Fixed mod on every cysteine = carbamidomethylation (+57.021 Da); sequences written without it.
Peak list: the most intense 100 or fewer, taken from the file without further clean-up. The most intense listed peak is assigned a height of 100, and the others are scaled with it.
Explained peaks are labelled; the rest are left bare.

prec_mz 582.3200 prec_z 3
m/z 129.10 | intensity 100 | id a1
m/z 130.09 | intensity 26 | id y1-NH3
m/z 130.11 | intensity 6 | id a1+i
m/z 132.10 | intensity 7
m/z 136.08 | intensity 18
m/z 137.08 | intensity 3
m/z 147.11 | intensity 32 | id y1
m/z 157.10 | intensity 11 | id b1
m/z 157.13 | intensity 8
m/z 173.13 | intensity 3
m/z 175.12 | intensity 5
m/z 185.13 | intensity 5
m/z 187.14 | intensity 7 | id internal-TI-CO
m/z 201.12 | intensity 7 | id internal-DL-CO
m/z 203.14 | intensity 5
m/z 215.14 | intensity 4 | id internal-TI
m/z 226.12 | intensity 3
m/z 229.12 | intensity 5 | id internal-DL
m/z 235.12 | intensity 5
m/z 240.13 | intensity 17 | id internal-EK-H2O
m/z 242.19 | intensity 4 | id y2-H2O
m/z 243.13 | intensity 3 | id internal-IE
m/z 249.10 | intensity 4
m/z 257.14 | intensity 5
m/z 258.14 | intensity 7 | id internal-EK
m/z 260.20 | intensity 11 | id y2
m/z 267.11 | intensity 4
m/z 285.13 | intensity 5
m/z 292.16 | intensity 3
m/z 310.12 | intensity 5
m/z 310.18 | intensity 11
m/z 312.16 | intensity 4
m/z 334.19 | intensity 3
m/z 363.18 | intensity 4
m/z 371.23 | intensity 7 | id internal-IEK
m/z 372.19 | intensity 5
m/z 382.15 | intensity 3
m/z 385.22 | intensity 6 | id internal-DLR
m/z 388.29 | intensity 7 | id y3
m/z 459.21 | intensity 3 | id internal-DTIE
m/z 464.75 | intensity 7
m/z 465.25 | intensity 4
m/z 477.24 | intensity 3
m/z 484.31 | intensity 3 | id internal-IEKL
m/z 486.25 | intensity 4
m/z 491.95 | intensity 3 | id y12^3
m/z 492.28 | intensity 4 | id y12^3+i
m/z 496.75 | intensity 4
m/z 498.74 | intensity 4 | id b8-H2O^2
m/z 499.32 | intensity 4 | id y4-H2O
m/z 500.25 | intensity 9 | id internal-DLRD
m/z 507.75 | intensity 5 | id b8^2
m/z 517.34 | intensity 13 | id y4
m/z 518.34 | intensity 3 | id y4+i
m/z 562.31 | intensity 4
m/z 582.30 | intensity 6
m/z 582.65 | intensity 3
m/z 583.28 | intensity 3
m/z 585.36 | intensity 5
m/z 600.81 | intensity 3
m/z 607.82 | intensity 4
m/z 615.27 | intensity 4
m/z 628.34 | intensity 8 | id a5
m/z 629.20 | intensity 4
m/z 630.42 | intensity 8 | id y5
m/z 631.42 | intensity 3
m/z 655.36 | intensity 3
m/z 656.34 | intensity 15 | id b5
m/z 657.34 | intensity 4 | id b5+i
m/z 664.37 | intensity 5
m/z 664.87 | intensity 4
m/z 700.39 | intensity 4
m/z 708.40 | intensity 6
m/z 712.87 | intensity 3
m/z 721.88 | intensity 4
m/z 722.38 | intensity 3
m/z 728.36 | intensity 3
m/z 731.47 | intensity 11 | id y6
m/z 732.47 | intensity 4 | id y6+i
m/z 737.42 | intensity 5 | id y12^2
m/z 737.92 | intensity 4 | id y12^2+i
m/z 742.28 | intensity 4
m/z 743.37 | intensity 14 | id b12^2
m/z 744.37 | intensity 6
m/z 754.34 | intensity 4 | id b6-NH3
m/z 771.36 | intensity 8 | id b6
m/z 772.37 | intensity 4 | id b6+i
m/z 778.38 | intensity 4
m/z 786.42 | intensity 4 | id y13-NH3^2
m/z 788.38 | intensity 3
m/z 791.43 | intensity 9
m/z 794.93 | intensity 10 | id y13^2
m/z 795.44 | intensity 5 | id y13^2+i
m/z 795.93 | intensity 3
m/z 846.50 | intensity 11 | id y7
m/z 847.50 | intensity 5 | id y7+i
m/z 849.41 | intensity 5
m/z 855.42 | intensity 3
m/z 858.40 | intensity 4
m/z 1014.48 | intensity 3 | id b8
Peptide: [+43.0058]-LDLRDDKDTIEKLK (prob. 99%)
Calculated monoisotopic mass: 1743.9367 Da
Mass error: +0.9 ppm
Bond coverage: 11 of 13
Neutral mass: 1743.938 Da
Stretches of unproven order: L3-D5

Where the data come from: In terms of species, the sample is from Homo sapiens. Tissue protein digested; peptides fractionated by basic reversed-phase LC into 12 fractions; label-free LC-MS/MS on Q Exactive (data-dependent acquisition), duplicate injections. Enzyme used for proteolysis: trypsin. Precursor fragmentation: HCD.